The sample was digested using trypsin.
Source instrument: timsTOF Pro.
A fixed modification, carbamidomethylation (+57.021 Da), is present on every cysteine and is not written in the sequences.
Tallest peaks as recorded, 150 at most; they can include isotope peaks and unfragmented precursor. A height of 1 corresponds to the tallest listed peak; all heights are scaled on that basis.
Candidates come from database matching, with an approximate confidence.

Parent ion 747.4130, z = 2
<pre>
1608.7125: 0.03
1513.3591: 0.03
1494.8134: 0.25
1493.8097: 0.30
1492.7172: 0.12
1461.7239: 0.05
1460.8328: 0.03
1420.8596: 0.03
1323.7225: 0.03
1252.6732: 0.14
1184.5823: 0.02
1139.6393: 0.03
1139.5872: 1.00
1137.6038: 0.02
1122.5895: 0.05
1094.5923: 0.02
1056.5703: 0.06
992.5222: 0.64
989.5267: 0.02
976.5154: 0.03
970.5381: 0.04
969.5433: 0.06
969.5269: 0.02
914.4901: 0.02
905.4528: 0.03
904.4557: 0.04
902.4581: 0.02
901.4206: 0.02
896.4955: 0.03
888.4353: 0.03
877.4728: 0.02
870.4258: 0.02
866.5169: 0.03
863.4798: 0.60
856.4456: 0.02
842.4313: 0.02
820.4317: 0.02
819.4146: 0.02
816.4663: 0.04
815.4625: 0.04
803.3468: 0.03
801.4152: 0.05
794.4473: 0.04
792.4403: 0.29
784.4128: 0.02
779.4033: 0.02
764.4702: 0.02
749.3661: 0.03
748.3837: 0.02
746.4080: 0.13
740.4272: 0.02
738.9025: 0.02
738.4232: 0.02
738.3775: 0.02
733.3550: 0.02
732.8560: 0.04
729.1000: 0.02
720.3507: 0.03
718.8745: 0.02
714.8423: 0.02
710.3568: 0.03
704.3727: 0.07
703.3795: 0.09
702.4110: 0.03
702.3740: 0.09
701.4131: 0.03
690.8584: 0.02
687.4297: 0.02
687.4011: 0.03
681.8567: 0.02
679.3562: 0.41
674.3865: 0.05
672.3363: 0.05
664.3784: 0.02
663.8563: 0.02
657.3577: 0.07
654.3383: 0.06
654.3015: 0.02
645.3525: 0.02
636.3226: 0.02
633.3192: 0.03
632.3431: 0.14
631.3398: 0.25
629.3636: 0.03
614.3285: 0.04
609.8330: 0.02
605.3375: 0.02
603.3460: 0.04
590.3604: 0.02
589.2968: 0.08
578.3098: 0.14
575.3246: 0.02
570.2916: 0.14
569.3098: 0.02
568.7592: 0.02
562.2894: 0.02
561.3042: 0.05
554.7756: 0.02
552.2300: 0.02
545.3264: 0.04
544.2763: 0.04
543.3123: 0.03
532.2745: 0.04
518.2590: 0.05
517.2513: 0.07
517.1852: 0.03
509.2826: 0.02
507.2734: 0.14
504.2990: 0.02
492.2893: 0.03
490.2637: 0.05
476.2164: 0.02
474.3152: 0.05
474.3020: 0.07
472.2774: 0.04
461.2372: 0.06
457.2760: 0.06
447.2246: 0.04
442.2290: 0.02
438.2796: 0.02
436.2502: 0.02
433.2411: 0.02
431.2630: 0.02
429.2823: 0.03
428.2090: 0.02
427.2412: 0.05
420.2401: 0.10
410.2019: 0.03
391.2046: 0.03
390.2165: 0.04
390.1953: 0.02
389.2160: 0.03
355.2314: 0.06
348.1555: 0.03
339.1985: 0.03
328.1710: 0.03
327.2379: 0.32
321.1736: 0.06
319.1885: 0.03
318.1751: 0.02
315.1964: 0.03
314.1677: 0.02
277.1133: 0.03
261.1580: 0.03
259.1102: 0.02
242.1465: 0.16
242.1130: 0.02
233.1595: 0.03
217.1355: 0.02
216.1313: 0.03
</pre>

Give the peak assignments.
216.1313: y2-H2O+
242.1465: b3+
261.1580: int IF
314.1677: int EAI
321.1736: y3+
327.2379: a4+
348.1555: int FEA
355.2314: b4+
389.2160: int GAIF
420.2401: y4+
461.2372: int AIFE
507.2734: y5+
570.2916: y11++
578.3098: y6+
603.3460: a6+
631.3398: b6+
632.3431: b6+ 13C
674.3865: a7+
679.3562: y7+
681.8567: y14-H2O++
690.8584: y14++
702.3740: b7+
738.9025: parent-NH3++
792.4403: y8+
815.4625: b8+
816.4663: b8+ 13C
863.4798: y9+
969.5433: b10-H2O+
970.5381: b10-H2O+ 13C
992.5222: y10+
1056.5703: b11-H2O+
1139.5872: y11+
1252.6732: y12+
1323.7225: y13+
1493.8097: parent+
1494.8134: parent+ 13C

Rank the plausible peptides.
1) LGAIFEAITASVSKS - near certain

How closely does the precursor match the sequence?
With a calculated m/z of 747.4141, the error comes to -1.5 ppm.

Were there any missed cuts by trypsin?
Count: 1. Location: after K14.